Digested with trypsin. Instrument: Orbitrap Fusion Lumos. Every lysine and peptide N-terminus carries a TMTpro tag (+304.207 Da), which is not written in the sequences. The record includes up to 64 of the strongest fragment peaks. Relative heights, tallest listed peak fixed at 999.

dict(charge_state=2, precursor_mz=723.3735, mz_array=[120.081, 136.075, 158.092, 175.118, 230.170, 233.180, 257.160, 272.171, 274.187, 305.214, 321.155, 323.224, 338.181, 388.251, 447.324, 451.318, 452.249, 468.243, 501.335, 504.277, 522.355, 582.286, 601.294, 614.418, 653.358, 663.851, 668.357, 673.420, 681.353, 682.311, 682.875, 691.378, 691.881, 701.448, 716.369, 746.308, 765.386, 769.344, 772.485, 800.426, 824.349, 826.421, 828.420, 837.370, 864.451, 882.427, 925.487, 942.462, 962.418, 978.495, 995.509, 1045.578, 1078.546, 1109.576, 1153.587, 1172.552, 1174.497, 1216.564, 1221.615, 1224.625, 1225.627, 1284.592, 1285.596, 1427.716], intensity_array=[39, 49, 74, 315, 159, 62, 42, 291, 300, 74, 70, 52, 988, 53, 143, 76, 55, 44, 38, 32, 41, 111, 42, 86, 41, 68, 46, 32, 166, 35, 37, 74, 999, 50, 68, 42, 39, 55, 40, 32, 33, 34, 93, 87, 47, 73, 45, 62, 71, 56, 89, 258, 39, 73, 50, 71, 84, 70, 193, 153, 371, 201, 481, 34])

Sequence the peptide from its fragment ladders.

The precursor, m/z 723.3735 with charge state 2+, has neutral mass 1444.732 Da.

y series (read from the C-terminus; start 19.018, water plus a proton):
y1 175.118: +156.100 = R
y2 274.187: +99.069 = V
y4 504.277: +230.090 = a gap that may be E + T, or M + V (this step gives no order)
y6 765.386: +261.109 = a gap that may be F + N (this step gives no order)
y7 864.451: +99.065 = V
y8 978.495: +114.044 = N
Delta (MH+ - last y): 467.24 = M(+31.99) with the terminal +304.21

b ions: N-terminus first, starting mass one proton (1.007):
b1 468.243: +467.236 = M(+31.99) with the terminal +304.21
b2 582.286: +114.043 = N
b3 681.353: +99.067 = V
b4 828.420: +147.067 = F
b5 942.462: +114.042 = N
b7 1172.552: +230.090 = a gap that may be E + T, or M + V (this step gives no order)
From the final b ion to the whole peptide (MH+ minus water): 255.18 = a gap that may be R + V (this step gives no order)

Partial sequence: M(+31.99)NVFN[230.090 Da]VR.

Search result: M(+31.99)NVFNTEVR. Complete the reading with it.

230.090 Da is TE, whose residues add up to 230.090.
Calculated mass 1444.731 Da; observed 1444.732 Da.

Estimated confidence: 0.90
Annotation: imm. F at 120.081; y1-NH3 at 158.092; y1 at 175.118; y2-NH3 at 257.160; y2 at 274.187; whole tag at 305.214; b1 at 468.243; y4 at 504.277; b2 at 582.286; y5-NH3 at 601.294; a3 at 653.358; b3 at 681.353; y6 at 765.386; a4 at 800.426; b4 at 828.420; y7 at 864.451; b5 at 942.462; y8 at 978.495; b7 at 1172.552